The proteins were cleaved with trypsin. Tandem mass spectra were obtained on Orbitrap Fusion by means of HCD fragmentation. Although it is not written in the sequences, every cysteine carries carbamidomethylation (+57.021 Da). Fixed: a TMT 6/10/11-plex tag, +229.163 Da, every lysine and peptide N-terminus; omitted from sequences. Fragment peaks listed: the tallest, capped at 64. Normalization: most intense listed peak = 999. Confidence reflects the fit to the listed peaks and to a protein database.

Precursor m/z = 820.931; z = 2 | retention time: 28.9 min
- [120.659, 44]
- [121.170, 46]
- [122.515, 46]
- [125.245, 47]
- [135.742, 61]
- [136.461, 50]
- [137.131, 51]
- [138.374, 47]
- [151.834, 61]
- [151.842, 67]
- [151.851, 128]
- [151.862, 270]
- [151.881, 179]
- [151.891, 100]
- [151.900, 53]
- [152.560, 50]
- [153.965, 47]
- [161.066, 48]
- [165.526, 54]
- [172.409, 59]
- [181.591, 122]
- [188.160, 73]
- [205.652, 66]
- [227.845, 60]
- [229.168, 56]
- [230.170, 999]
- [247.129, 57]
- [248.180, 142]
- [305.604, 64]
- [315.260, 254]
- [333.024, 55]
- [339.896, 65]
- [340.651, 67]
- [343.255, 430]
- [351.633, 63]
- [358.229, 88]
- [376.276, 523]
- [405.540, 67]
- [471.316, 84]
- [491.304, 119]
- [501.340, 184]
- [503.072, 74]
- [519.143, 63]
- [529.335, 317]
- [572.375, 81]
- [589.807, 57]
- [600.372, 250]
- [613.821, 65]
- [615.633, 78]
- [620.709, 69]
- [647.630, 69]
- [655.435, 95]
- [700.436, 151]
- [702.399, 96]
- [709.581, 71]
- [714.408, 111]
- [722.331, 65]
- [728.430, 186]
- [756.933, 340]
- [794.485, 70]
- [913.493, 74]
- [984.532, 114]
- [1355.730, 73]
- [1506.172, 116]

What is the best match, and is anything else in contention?
#1 LWAQM(ox)QM(ox)DK | firm

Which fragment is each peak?
ion	m/z
intact tag	230.17
a1	315.26
b1	343.26
y1	376.28
y2	491.30
a2	501.34
b2	529.34
a3	572.38
b3	600.37
a4	700.44
y4-CH4SO	702.40
b4	728.43

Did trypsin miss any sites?
None present.

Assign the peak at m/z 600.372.
The peak at m/z 600.372 is the ion b3, which here means the first 3 residues (LWA), charge 1+.